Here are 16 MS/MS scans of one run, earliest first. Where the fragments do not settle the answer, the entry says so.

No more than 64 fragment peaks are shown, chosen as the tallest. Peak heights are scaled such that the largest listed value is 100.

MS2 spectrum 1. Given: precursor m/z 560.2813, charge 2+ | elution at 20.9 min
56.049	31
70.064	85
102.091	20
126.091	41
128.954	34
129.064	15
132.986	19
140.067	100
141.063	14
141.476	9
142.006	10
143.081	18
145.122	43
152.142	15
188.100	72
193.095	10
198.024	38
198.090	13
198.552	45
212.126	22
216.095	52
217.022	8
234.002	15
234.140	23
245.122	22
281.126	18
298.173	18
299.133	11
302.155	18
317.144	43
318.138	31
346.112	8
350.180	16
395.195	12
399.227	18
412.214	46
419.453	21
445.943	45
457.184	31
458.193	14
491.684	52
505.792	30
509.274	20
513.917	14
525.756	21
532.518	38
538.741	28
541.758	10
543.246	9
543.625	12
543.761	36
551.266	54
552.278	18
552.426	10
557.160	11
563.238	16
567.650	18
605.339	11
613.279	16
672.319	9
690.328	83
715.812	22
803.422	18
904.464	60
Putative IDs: {"NTTIPTEESK": "90%"}
Elemental formula: C46H78N12O20; Mass error: +2.2 ppm; Bond coverage: 4 of 9; From protein: Chaperone protein DnaK (dnaK, Q9HHB9)
Identified fragments: y2 at 234.140, y6 at 690.328, y7 at 803.422, y8 at 904.464, b2 at 216.095, b3 at 317.144, y6-H2O at 672.319, b2-H2O at 198.090, b3-H2O at 299.133, b4-H2O at 412.214, b5-H2O at 509.274, a2 at 188.100, precursor-H2O++ at 551.266, immonium P at 70.064

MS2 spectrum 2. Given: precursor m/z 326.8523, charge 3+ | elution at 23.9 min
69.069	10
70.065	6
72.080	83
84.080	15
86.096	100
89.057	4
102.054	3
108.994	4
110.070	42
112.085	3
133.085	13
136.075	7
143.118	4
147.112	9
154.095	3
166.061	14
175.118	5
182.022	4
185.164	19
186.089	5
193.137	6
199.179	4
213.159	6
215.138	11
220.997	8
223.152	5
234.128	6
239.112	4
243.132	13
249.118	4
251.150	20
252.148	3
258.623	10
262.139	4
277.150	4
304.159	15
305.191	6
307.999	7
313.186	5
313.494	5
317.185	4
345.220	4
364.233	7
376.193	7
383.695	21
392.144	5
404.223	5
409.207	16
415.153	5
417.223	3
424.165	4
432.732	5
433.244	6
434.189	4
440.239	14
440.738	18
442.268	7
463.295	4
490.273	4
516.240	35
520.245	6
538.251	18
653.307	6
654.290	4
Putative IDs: {"VLIHPDER": "99%"}
Elemental formula: C43H71N13O13; Mass error: +5.8 ppm; Bond coverage: 5 of 7
Identified fragments: y1 at 175.118, y2 at 304.159, y4 at 516.240, y4++ at 258.623, y6++ at 383.695, y7++ at 440.239, b2 at 213.159, b4-H2O++ at 223.152, a2 at 185.164, internal IH at 251.150, internal LIH at 364.233, immonium P at 70.065, immonium V at 72.080, immonium L/I at 86.096, immonium E at 102.054, immonium H at 110.070, immonium R-NH3 at 112.085

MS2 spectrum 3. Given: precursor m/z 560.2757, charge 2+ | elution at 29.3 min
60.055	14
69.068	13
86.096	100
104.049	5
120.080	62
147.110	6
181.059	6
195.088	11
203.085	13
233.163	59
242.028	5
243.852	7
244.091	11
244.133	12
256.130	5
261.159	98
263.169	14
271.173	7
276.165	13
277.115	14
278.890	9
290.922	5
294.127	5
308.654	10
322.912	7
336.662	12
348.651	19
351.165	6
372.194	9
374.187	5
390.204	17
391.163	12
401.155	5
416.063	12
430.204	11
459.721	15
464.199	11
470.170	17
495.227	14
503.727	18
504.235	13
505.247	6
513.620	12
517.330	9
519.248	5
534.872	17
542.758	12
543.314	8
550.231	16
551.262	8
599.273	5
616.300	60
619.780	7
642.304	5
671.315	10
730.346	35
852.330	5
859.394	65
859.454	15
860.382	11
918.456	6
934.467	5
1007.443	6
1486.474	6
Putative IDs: {"IFENPESQR": "99%"}
Elemental formula: C48H74N14O17; Mass error: +1.1 ppm; Bond coverage: 6 of 8
Identified fragments: y4 at 519.248, y5 at 616.300, y5++ at 308.654, y7 at 859.394, y7++ at 430.204, y8++ at 503.727, b2 at 261.159, b3 at 390.204, b6 at 730.346, y5-NH3 at 599.273, y8-NH3++ at 495.227, b3-H2O at 372.194, a2 at 233.163, precursor-H2O++ at 551.262, internal EN at 244.091, internal FE at 277.115, immonium L/I at 86.096, immonium F at 120.080

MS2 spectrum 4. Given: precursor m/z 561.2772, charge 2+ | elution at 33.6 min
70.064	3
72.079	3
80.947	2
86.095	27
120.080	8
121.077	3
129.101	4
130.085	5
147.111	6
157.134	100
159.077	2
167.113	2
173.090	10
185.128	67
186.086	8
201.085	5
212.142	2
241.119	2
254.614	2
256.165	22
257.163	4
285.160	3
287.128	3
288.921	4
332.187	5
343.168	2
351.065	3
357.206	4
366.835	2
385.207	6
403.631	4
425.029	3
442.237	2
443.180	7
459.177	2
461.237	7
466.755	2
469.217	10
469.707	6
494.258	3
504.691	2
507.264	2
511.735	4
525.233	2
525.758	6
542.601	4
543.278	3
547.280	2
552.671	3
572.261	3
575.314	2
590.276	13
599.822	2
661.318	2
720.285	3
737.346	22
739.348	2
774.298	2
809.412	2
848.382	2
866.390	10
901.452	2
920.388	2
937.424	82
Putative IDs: {"AIAEFEEGQK": "99%"}
Elemental formula: C49H76N12O18; Mass error: -0.2 ppm; Bond coverage: 7 of 9; From protein: Large ribosomal subunit protein eL21 (rpl21R, I3R877)
Identified fragments: y1 at 147.111, y4 at 461.237, y5 at 590.276, y6 at 737.346, y7 at 866.390, y8 at 937.424, y8++ at 469.217, y9++ at 525.758, b2 at 185.128, b3 at 256.165, b4 at 385.207, b6 at 661.318, y1-H2O at 129.101, y1-NH3 at 130.085, y5-H2O at 572.261, y5-NH3++ at 287.128, y7-H2O at 848.382, y8-NH3 at 920.388, a2 at 157.134, internal AE-CO at 173.090, internal GQ at 186.086, internal AE at 201.085, immonium L/I at 86.095, immonium F at 120.080

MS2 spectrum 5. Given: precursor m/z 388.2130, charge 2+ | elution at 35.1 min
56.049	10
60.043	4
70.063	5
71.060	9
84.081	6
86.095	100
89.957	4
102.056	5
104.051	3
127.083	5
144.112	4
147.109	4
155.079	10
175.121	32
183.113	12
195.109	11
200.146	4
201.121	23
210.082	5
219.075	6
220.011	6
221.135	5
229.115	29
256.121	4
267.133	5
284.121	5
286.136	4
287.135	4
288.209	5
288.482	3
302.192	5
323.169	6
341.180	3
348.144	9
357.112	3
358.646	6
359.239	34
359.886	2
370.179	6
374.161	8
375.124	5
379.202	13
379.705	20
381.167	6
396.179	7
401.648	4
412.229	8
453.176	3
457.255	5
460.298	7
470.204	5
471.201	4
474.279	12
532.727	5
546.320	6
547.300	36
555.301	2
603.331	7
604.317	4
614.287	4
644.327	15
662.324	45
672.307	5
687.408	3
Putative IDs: {"LDGMAIR": "90%"}
Elemental formula: C32H58N10O10S; Mass error: +7.3 ppm; Bond coverage: 6 of 6; From protein: glyceraldehyde-3-phosphate dehydrogenase (NAD(P)(+)) (phosphorylating) (gapA, I3R1S2)
Identified fragments: y1 at 175.121, y2 at 288.209, y3 at 359.239, y5 at 547.300, y6 at 662.324, b2 at 229.115, b3 at 286.136, y6-H2O at 644.327, b5-H2O at 470.204, a2 at 201.121, precursor-H2O++ at 379.202, immonium L/I at 86.095, immonium M at 104.051

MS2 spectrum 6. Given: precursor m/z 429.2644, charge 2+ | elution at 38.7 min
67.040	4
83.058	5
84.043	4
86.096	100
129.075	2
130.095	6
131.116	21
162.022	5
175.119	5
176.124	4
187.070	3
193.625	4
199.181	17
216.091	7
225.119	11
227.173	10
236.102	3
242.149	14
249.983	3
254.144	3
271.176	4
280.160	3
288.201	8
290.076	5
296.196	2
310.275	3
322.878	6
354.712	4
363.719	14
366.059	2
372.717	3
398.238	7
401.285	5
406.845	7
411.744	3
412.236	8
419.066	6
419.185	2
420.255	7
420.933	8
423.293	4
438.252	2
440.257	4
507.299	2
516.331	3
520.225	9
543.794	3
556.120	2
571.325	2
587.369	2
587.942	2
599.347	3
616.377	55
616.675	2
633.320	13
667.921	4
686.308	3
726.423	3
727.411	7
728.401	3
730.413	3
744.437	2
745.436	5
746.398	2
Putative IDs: {"LQTNLIR": "99%"}
Elemental formula: C37H68N12O11; Mass error: +1.4 ppm; Bond coverage: 5 of 6; From protein: Probable histidine ammonia-lyase (hutH, I3RB43)
Identified fragments: y1 at 175.119, y2 at 288.201, y3 at 401.285, y5 at 616.377, y6 at 744.437, y6++ at 372.717, b2 at 242.149, y2-NH3 at 271.176, y5-NH3 at 599.347, y6-H2O at 726.423, y6-NH3 at 727.411, y6-H2O++ at 363.719, b2-NH3 at 225.119, precursor-H2O++ at 420.255, internal LI-CO at 199.181, internal LI at 227.173, immonium L/I at 86.096

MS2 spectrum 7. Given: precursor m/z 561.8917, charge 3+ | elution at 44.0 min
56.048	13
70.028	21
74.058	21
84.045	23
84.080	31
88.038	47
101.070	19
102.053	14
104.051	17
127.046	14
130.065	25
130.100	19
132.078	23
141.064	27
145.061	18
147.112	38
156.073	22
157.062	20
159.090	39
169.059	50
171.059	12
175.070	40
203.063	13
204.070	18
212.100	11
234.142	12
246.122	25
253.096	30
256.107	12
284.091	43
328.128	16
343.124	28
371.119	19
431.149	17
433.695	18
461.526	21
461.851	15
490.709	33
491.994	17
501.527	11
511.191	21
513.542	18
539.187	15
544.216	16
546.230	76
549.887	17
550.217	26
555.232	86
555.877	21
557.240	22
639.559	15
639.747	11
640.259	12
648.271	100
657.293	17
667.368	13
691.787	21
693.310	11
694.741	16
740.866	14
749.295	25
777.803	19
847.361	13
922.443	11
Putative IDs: {"EGDSWEDHAYDTMK": "99%"}
Elemental formula: C71H98N18O28S; Mass error: +0.8 ppm; Bond coverage: 8 of 13; From protein: succinate dehydrogenase (sdhA, I3R8D5)
Identified fragments: y1 at 147.112, y5 at 657.293, y8++ at 490.709, y9++ at 555.232, y10++ at 648.271, y11++ at 691.787, y11+++ at 461.526, y12++ at 749.295, y13++ at 777.803, y5-NH3 at 640.259, y7-H2O at 847.361, y9-H2O++ at 546.230, y10-NH3++ at 639.747, b2-H2O at 169.059, b3-H2O at 284.091, b4-H2O at 371.119, precursor-H2O+++ at 555.877, immonium T at 74.058, immonium E-H2O at 84.045, immonium K-NH3 at 84.080, immonium D at 88.038, immonium M at 104.051, immonium W at 159.090

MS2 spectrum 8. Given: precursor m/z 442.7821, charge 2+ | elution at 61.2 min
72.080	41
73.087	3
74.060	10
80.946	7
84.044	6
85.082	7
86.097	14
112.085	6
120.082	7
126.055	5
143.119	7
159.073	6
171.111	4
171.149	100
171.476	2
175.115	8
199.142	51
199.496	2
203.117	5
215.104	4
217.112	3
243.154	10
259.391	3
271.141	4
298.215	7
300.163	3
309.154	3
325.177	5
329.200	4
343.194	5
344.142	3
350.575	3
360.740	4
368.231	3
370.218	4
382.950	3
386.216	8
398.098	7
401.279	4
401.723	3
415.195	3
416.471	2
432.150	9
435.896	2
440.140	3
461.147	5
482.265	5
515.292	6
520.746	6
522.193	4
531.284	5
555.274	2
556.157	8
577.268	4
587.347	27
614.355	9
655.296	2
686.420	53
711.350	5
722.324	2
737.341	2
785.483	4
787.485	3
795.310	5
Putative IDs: {"VVVADLIR": "75%", "something else": "25%"}
Identified fragments: y1 at 175.115, y3 at 401.279, y5 at 587.347, y6 at 686.420, y7 at 785.483, b2 at 199.142, b3 at 298.215, a2 at 171.149, internal VA-CO at 143.119, internal VA at 171.111, immonium V at 72.080, immonium L/I at 86.097, immonium R-NH3 at 112.085

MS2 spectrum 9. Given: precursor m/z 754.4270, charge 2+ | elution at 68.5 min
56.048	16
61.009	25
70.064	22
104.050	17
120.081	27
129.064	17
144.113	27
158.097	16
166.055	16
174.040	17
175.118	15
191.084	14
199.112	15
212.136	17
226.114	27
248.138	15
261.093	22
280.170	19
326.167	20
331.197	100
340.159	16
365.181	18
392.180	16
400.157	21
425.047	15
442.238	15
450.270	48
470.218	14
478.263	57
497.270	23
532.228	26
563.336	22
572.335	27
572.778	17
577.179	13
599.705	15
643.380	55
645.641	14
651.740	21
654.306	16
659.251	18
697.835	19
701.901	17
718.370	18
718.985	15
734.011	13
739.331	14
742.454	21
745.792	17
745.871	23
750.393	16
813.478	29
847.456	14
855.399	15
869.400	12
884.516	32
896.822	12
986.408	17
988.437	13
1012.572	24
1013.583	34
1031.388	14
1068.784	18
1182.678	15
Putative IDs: {"EPVGIQAAVAGALPSK": "99%"}
Elemental formula: C67H114N18O21; Mass error: -0.8 ppm; Bond coverage: 9 of 15; From protein: Uncharacterized protein (HFX_0058, I3R0P1)
Identified fragments: y3 at 331.197, y6 at 572.335, y7 at 643.380, y8 at 742.454, y9 at 813.478, y10 at 884.516, y11 at 1012.572, y12++ at 563.336, y13 at 1182.678, b3 at 326.167, b4-H2O at 365.181, b5-H2O at 478.263, b9-H2O at 847.456, immonium P at 70.064

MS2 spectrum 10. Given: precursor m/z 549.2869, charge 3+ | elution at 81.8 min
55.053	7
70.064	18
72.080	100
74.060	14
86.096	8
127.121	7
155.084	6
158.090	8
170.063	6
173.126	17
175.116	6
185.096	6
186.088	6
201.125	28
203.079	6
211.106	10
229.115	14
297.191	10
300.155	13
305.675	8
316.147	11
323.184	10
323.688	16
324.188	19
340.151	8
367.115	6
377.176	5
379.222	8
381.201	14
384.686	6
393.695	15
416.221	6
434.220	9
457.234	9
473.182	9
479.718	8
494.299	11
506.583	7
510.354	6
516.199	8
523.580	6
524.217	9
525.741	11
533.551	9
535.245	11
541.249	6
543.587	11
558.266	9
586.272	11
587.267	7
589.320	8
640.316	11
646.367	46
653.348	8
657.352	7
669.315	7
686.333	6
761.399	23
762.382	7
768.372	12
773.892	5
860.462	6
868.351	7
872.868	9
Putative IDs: {"VEDIEVTVDPGAVFR": "99%"}
Elemental formula: C73H116N18O25; Mass error: +1.8 ppm; Bond coverage: 7 of 14; From protein: Right-handed parallel beta-helix repeat-containing protein (HFX_6067, I3RAD4)
Identified fragments: y1 at 175.116, y6 at 646.367, y6++ at 323.688, y7 at 761.399, y7++ at 381.201, y8 at 860.462, y14++ at 773.892, b4 at 457.234, b5 at 586.272, y1-NH3 at 158.090, b2-H2O at 211.106, b7-H2O at 768.372, a2 at 201.125, a3 at 316.147, immonium P at 70.064, immonium V at 72.080, immonium T at 74.060, immonium L/I at 86.096

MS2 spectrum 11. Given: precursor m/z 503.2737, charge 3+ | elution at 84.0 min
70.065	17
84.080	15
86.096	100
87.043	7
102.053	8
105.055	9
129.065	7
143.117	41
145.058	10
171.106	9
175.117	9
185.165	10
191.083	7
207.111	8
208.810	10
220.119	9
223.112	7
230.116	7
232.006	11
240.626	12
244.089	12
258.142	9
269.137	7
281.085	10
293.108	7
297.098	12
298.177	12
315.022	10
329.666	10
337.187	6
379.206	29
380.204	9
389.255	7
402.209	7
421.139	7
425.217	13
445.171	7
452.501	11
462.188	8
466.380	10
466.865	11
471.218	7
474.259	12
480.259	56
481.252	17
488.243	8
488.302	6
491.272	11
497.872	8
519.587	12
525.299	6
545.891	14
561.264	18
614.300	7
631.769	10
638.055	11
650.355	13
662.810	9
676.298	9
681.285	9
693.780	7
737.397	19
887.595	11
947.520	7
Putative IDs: {"AVENFPISGITFGR": "90%"}
Elemental formula: C69H106N18O20; Mass error: +10.7 ppm; Bond coverage: 6 of 13; From protein: Fumarate hydratase class II (fumC, M0IS94)
Identified fragments: y1 at 175.117, y3 at 379.206, y4 at 480.259, y4++ at 240.626, y6 at 650.355, y7 at 737.397, y9 at 947.520, y9++ at 474.259, b5 at 561.264, a2 at 143.117, internal ISG at 258.142, immonium P at 70.065, immonium L/I at 86.096, immonium E at 102.053

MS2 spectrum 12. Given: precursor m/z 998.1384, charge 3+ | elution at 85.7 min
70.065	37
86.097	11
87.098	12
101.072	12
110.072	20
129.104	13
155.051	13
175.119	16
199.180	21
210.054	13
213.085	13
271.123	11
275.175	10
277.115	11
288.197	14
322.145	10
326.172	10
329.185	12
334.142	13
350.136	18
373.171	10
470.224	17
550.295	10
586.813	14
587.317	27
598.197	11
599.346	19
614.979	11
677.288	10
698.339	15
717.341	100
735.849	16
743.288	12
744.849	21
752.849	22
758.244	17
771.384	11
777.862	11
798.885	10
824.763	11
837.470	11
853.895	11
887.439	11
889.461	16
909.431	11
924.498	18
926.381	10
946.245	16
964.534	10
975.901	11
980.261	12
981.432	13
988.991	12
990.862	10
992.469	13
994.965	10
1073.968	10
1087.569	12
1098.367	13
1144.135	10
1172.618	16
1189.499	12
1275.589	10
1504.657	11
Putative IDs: {"LLGVDTPEVYGENTPDEFEGIPETDAGK": "90%"}
Elemental formula: C131H198N30O50; Mass error: +2.0 ppm; Bond coverage: 7 of 27
Identified fragments: y3 at 275.175, y7 at 717.341, y9 at 887.439, y14 at 1504.657, y14++ at 752.849, b6 at 599.346, b9 at 924.498, b10 at 1087.569, y1-H2O at 129.104, y4-NH3 at 373.171, y12-NH3 at 1275.589, a2 at 199.180, precursor-NH3+++ at 992.469, internal PEV at 326.172, internal FEG at 334.142, internal YGE at 350.136, immonium P at 70.065, immonium L/I at 86.097

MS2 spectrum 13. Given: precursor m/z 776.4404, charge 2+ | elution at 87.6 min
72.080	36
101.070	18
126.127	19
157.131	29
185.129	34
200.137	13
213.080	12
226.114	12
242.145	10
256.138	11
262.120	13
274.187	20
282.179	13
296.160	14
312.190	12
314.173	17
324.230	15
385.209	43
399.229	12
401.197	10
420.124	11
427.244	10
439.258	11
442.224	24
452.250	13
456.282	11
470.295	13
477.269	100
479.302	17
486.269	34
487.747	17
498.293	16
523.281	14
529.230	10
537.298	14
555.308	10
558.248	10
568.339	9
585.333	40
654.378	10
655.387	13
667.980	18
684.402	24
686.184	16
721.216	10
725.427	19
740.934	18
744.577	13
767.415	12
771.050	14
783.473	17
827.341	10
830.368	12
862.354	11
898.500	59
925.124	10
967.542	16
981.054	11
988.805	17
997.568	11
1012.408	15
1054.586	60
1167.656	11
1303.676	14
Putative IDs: {"ALEALGVDVVVPDVR": "99%"}
Elemental formula: C69H118N18O22; Mass error: -0.4 ppm; Bond coverage: 12 of 14; From protein: (4Fe-4S)-binding protein (HFX_1784, I3R5H8)
Identified fragments: y2 at 274.187, y4 at 486.269, y5 at 585.333, y6 at 684.402, y7 at 783.473, y8 at 898.500, y9 at 997.568, y10 at 1054.586, y11 at 1167.656, y14++ at 740.934, b2 at 185.129, b3 at 314.173, b4 at 385.209, b5 at 498.293, b6 at 555.308, b7 at 654.378, b10 at 967.542, b3-H2O at 296.160, b6-H2O at 537.298, a2 at 157.131, a5 at 470.295, immonium V at 72.080

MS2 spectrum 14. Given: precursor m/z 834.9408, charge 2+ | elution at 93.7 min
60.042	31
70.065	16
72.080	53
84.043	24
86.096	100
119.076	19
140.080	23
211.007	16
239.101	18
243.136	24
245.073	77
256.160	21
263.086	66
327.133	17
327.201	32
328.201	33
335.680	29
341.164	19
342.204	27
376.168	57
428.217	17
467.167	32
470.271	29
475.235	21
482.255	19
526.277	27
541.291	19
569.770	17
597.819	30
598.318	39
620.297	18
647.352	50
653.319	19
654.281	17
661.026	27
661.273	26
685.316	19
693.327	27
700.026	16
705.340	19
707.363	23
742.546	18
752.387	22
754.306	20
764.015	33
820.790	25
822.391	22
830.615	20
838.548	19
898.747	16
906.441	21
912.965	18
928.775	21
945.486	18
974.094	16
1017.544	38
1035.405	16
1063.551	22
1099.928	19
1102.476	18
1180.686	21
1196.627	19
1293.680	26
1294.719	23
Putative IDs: {"VQVPNDVSIEIVLED": "90%"}
Elemental formula: C73H121N17O27; Mass error: +3.2 ppm; Bond coverage: 6 of 14; From protein: Small ribosomal subunit protein uS10 (rps10P, I3R1H4)
Identified fragments: y2 at 263.086, y3 at 376.168, y4 at 475.235, b3 at 327.201, b6 at 653.319, b7 at 752.387, y2-H2O at 245.073, b8-NH3 at 822.391, immonium P at 70.065, immonium V at 72.080, immonium E-H2O at 84.043, immonium L/I at 86.096

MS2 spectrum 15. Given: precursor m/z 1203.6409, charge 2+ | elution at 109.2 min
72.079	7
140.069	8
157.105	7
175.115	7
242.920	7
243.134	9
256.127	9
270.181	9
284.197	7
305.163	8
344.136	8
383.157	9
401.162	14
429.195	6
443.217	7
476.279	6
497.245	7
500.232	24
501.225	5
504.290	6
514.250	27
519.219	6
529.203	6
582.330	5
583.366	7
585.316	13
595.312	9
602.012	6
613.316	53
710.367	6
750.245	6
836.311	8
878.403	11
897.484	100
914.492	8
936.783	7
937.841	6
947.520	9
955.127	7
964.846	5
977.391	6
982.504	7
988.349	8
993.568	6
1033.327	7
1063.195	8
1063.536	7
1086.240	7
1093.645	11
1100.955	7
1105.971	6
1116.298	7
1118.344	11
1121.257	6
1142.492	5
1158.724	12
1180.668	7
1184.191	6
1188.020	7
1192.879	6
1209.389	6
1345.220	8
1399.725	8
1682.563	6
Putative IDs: {"LDDVAVPPLSVSADLPVSDLIDR": "90%"}
Elemental formula: C106H176N26O37; Mass error: -0.7 ppm; Bond coverage: 6 of 22; From protein: CBS domain-containing protein (HFX_0995, I3R3A3)
Identified fragments: y8 at 914.492, y13 at 1399.725, y17++ at 897.484, b4 at 443.217, b5 at 514.250, b6 at 613.316, b7 at 710.367, b6-H2O at 595.312, internal VAV at 270.181, immonium V at 72.079

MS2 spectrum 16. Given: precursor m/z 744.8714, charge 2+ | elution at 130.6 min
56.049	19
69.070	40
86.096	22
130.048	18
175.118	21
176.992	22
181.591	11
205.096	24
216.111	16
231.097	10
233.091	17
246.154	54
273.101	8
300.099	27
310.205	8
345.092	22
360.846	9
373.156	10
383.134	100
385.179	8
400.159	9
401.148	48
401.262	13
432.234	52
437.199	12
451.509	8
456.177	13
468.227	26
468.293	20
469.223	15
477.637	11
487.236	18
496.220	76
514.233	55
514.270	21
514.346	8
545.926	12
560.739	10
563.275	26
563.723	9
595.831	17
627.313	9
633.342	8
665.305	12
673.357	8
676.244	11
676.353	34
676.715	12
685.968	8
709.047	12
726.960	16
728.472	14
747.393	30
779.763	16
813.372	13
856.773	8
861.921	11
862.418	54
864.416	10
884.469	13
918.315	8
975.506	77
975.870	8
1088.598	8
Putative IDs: {"[-17.0265]-QGMTILDALMWAR": "99%"}
Elemental formula: C66H105N17O18S2; Mass error: +1.2 ppm; Bond coverage: 10 of 12; From protein: Succinate dehydrogenase (sdhB, I3R8D6)
Identified fragments: y1 at 175.118, y2 at 246.154, y3 at 432.234, y4 at 563.275, y5 at 676.353, y6 at 747.393, y7 at 862.418, y8 at 975.506, y9 at 1088.598, b3 at 300.099, b4 at 401.148, b5 at 514.233, b6 at 627.313, b8 at 813.372, b4-H2O at 383.134, b5-H2O at 496.220, immonium L/I at 86.096

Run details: Sample origin: Haloferax mediterranei ATCC 33500. Sample conditions: strain: R-4 (ATCC 33500); material: membrane fraction (detergent micelles); genotype: wild type; treatment: anaerobic with 50 mM nitrate (denitrifying); time: 6 days anaerobic incubation; medium: 20% salt water with 0.5% yeast extract; extract: Triton X-100 solubilised membrane proteins; method: reversed-phase peptide LC, positive ESI QTOF, Auto MS/MS. Peptides were generated by digestion with trypsin. Fragmentation: CID.